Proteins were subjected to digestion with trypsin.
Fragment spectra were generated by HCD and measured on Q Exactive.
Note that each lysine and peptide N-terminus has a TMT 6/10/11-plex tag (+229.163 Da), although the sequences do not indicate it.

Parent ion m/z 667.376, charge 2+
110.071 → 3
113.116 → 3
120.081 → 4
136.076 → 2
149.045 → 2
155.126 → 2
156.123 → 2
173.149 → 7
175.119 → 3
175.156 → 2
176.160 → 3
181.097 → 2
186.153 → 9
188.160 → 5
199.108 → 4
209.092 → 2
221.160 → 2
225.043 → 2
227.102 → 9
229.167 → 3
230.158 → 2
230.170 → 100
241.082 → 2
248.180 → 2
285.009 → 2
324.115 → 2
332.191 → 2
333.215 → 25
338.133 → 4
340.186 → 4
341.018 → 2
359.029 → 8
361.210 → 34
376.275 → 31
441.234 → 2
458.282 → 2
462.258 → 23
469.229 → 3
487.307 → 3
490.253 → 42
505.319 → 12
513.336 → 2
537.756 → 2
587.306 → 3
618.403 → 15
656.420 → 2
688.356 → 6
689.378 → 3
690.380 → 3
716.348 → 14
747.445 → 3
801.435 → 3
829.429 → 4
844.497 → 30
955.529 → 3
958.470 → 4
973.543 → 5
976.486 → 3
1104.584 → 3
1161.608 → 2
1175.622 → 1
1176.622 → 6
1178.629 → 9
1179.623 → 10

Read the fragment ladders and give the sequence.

The neutral mass of the precursor (m/z 667.376, 2+) is 1332.737 Da.

y series, reading in from the C-terminus, initial value water plus a proton (19.018):
y1 376.275: +357.257 = K(+229.16)
y2 505.319: +129.044 = E
y3 618.403: +113.084 = L/I
y4 747.445: +129.042 = E
y5 844.497: +97.052 = P
y6 973.543: +129.046 = E
What remains between the final y ion and the whole peptide (MH+)? 360.20 = M with the terminal +229.16

b ions in order from the N-terminus, measured from a proton (1.007):
b1 361.210: +360.203 = M with the terminal +229.16
b2 490.253: +129.043 = E
b3 587.306: +97.053 = P
b4 716.348: +129.042 = E
b5 829.429: +113.081 = L/I
b6 958.470: +129.041 = E
What is left from the last b ion to MH+ less water: 357.26 = K(+229.16)

Peptide match MEPELEK; calc. mass 1332.736 Da. Telling L from I takes more than these masses.

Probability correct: 99%
Peak labels: EP-CO internal = 199.11; EP-H2O internal = 209.09; EP internal = 227.10; cleaved tag = 230.17; a1 = 333.22; PEL internal = 340.19; b1 = 361.21; y1 = 376.28; a2 = 462.26; EPEL internal = 469.23; y2-H2O = 487.31; b2 = 490.25; y2 = 505.32; b3 = 587.31; y3 = 618.40; a4 = 688.36; b4 = 716.35; y4 = 747.45; a5 = 801.44; b5 = 829.43; y5 = 844.50; y6-H2O = 955.53; b6 = 958.47; y6 = 973.54